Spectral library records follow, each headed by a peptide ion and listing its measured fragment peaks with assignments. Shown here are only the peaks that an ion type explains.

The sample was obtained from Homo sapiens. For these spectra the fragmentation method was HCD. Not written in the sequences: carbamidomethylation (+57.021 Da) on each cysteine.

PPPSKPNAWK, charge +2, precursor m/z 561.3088
129.102	89	y1-18
130.087	40	y1-17
147.113	74	y1
167.118	70	a2
185.092	10	PS internal
195.113	120	b2
313.188	15	PSK internal
333.192	55	y2
410.240	52	PPSK internal
455.251	16	y8-18(2+)
464.256	270	y8(2+)
479.741	11	b9-17(2+)
488.258	19	b9(2+)
488.759	22	b9(2+) iso1
503.778	57	y9-18(2+)
504.279	57	y9-18(2+) iso1
507.295	44	b5
512.783	999	y9(2+)
552.305	57	precursor-18(2+)
615.325	133	y5
743.417	37	y6
789.424	18	b8
830.451	75	y7
909.498	33	y8-18
927.505	580	y8
975.501	15	b9
1024.558	159	y9
Posterior probability: 99%

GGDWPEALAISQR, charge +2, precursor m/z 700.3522
115.051	14	b2
158.093	19	y1-17
159.092	999	imm(W)
175.119	137	y1
199.107	91	PE-28 internal
201.123	12	IS internal
216.098	16	SQ internal
227.102	139	PE internal
230.077	108	b3
274.119	80	DW-28 internal
298.140	165	PEA internal
302.113	16	DW internal
303.176	17	y2
388.161	227	a4
390.210	245	y3
398.146	26	b4-18
416.156	58	b4
482.262	23	PEALA internal
492.778	16	y9(2+)
503.291	156	y4
574.331	290	y5
687.414	170	y6
758.452	270	y7
887.494	118	y8
984.547	772	y9
Posterior probability: 99%

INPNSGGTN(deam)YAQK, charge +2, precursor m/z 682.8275
129.103	82	y1-18
130.087	39	y1-17
136.076	19	imm(Y)
147.113	91	y1
184.108	77	NP-28 internal
200.140	70	a2
211.108	79	b2-17
212.103	262	NP internal
217.082	10	TN(deam) internal
228.135	229	b2
257.162	17	y2-18
258.145	39	y2-17
275.172	49	y2
299.136	103	PNS internal
346.209	61	y3
509.273	119	y4
512.228	10	y10-17(2+)
560.258	171	y11-18(2+)
560.752	239	y11-17(2+)
569.263	999	y11(2+)
617.776	18	y12-17(2+)
624.299	38	y5
626.285	44	y12(2+)
725.350	37	y6
782.370	92	y7
839.391	219	y8
908.411	24	y9-18
926.423	375	y9
1022.452	20	y10-18
1023.445	41	y10-17
1040.467	208	y10
1119.504	34	y11-18
1120.499	51	y11-17
1137.520	505	y11
1251.559	19	y12
Posterior probability: 99%